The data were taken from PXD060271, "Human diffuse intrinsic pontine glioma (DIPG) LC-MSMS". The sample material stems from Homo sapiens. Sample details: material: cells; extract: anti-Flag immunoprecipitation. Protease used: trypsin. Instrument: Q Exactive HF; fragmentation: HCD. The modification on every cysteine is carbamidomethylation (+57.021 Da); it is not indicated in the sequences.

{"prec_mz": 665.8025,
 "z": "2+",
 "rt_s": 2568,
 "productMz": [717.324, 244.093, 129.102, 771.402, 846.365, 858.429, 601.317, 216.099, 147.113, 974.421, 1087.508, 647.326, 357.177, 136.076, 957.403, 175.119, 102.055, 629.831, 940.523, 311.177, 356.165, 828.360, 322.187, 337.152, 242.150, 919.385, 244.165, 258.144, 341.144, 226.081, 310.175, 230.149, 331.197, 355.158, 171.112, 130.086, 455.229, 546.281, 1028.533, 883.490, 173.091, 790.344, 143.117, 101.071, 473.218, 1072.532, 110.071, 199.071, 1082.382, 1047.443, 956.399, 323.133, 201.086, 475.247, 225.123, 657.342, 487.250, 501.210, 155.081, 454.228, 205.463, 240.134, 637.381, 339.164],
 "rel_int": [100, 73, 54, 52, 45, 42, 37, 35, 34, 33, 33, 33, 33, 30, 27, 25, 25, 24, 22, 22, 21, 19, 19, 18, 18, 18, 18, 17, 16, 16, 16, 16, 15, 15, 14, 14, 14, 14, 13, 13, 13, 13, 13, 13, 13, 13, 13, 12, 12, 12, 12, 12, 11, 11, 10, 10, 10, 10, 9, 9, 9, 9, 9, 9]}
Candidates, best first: not identified